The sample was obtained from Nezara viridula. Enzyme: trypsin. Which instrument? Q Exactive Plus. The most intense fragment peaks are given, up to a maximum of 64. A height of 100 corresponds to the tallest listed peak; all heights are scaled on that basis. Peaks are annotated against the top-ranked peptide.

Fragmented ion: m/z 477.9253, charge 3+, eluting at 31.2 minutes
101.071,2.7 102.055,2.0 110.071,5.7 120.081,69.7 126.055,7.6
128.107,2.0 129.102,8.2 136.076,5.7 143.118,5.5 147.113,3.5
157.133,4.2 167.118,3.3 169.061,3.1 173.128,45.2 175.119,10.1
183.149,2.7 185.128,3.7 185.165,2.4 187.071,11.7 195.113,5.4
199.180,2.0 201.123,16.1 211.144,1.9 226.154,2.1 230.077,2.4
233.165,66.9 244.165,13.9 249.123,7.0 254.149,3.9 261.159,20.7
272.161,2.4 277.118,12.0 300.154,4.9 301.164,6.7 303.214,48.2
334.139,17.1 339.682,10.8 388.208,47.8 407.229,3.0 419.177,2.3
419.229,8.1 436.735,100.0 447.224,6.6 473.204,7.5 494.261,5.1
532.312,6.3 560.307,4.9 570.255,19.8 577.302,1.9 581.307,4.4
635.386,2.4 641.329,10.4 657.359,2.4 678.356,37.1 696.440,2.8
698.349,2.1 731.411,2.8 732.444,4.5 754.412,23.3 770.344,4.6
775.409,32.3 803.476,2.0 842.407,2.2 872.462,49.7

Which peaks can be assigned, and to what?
[(436.735, "y7++"), (120.081, "immonium F"), (233.165, "a2+"), (872.462, "y7+"), (303.214, "y2+"), (388.208, "y6++"), (678.356, "y5+"), (775.409, "y6+"), (754.412, "b7+"), (261.159, "b2+"), (570.255, "internal PPPYD"), (334.139, "internal FEG"), (277.118, "internal FE"), (187.071, "internal EG"), (339.682, "y5++"), (175.119, "y1+"), (419.229, "a4+"), (473.204, "internal PPYD"), (249.123, "internal FE-CO"), (447.224, "b4+"), (532.312, "a5+"), (136.076, "immonium Y"), (195.113, "internal PP"), (560.307, "b5+"), (300.154, "internal EGI"), (581.307, "y4+"), (167.118, "internal PP-CO"), (169.061, "internal EG-H2O"), (183.149, "internal IP-CO"), (657.359, "b6+"), (698.349, "internal PPPYDK"), (102.055, "immonium E"), (577.302, "y10-H2O++"), (211.144, "internal IP")]

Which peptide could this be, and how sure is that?
LFEGIPPPYDKR
Confidence: 0.99